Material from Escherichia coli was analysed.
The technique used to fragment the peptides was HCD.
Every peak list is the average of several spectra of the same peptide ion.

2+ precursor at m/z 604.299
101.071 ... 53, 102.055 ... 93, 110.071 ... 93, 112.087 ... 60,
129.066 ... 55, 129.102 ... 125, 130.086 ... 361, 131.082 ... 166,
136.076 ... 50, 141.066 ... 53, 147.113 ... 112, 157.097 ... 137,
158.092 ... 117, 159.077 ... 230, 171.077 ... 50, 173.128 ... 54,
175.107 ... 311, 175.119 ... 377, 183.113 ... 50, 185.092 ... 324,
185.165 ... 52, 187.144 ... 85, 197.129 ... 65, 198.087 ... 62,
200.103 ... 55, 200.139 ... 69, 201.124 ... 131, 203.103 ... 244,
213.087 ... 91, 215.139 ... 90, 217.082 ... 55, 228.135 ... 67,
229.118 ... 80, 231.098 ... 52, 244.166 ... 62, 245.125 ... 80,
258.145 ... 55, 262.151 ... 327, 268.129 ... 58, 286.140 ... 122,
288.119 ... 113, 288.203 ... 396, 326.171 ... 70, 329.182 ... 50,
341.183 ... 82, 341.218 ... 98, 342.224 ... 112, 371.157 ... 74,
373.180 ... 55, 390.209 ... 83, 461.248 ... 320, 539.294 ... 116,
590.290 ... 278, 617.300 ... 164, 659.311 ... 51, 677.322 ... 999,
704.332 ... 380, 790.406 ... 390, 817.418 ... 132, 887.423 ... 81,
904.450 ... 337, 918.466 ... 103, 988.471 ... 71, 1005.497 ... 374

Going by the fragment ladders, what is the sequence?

For precursor m/z 604.299 and charge 2+: neutral mass 1206.583 Da.

Starting from water plus a proton (19.018), the y series reads from the C-terminus:
y1 175.119: +156.101 = R
y2 262.151: +87.032 = S
y3 390.209: +128.058 = Q
y4 461.248: +71.039 = A
y5 590.290: +129.042 = E
y6 677.322: +87.032 = S
y7 790.406: +113.084 = L/I
y8 904.450: +114.044 = N
y9 1005.497: +101.047 = T
From the end of the y ladder to the whole peptide (MH+): 202.09 = perhaps A + M, or C + V, or T + T (order unknown)

Together the steps give [202.09]TNLSEAQSR, with each open stretch written as its mass. I and L are not distinguished.

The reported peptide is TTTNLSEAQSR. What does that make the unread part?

The gap of 202.09 is TT, calculated 202.095.
Peptide mass: 1206.584 Da (calculated).

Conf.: 99%
Fragment ions: 175.119: y1, 262.151: y2, 390.209: y3, 461.248: y4, 590.290: y5, 677.322: y6, 790.406: y7, 904.450: y8, 1005.497: y9, 203.103: b2, 158.092: y1-NH3, 245.125: y2-NH3, 373.180: y3-NH3, 659.311: y6-H2O, 887.423: y8-NH3, 988.471: y9-NH3, 185.092: b2-H2O, 286.140: b3-H2O, 175.107: a2, 173.128: internal LS-CO, 183.113: internal LS-H2O, 200.103: internal AQ, 200.139: internal NL-CO, 201.124: internal LS, 217.082: internal SE, 228.135: internal NL, 288.119: internal SEA, 329.182: internal TNL, 101.071: imm. Q, 102.055: imm. E, 112.087: imm. R-NH3